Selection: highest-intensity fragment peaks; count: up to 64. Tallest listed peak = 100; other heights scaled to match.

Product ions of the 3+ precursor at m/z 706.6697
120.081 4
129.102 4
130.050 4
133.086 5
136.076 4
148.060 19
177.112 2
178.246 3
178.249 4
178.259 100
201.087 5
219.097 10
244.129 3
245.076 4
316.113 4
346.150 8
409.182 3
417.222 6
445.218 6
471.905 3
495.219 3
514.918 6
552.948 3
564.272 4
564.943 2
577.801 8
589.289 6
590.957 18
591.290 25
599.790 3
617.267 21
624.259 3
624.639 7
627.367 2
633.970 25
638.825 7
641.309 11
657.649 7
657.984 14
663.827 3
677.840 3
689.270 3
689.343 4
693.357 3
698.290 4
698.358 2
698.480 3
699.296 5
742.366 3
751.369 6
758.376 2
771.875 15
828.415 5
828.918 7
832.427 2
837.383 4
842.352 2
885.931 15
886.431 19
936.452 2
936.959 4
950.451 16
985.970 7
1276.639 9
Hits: {"(pyro)-QPHVGDYRQLVHELDEAE": "very strong, 99%"}
PTMs: cyclisation to pyroglutamate on the N-terminus
Neutral mass: 2116.987 Da
Residues whose order the peaks leave open: Q1-H3, G5-D6, Y7-L10, H12-E13
What each peak is:
y1: 148.06
y2: 219.10
y7: 842.35
y12^2: 751.37
y14^2: 837.38
b3: 346.15
b4: 445.22
b6: 617.27
b10^2: 589.29
b11: 1276.64
b11^2: 638.83
b13^2: 771.88
b14^2: 828.42
b15^2: 885.93
b16^2: 950.45
b17^2: 985.97
y1-H2O: 130.05
y2-H2O: 201.09
y12-H2O^2: 742.37
a4: 417.22
DEA internal: 316.11
HVGD internal: 409.18
HELD internal: 495.22
Y immonium: 136.08
b14^2 M+1: 828.92
b15^2 M+1: 886.43

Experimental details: Derived from Homo sapiens. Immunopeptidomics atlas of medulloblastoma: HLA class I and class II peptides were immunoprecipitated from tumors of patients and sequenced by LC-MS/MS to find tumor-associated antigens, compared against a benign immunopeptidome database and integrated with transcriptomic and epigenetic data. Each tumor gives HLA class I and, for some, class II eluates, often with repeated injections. Experimental condition: material: brain tumor tissue; clinical group: medulloblastoma; extract: HLA class II immunoprecipitation (Tü39 and L243). No protease was used to prepare these peptides. MS/MS on Orbitrap Fusion Lumos, fragmentation by HCD.